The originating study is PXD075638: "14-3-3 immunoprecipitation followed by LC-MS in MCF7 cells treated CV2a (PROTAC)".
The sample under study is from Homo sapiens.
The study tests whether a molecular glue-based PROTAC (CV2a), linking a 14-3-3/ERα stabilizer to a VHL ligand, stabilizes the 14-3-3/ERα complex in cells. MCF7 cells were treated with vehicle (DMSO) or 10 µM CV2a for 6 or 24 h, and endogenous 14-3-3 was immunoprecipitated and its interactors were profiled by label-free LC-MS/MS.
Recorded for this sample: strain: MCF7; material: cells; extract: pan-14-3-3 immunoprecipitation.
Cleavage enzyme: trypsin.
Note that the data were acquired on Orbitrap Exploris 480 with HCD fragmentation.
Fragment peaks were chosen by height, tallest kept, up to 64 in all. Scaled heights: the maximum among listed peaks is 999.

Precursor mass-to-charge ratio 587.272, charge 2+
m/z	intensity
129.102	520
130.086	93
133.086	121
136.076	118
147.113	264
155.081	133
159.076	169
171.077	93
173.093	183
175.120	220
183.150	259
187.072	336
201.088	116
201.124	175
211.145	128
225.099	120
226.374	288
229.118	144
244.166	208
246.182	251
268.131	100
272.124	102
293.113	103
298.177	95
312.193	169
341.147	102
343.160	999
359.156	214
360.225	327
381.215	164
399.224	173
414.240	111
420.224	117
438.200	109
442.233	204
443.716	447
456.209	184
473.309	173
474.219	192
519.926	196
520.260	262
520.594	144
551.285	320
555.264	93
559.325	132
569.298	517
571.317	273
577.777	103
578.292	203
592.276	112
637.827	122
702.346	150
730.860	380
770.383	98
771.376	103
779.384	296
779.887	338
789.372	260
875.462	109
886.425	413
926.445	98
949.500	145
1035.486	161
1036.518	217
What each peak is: y1-H2O 129.102; y1-NH3 130.086; y1 147.113; a2 159.076; b2 187.072; y7(2+) 443.716; y4 555.264; y6 789.372; y7 886.425
Peptide: GETPPHTFC[+57.0215]K
Est. probability: 99%
Other possibilities: none
Matched intensity: 20%
Bonds covered: 5 of 9
Protein's organism: Homo sapiens
Observed mass: 1172.529 Da
Order not fixed by the main ion series: G1-E2, P5-H6, T7-C9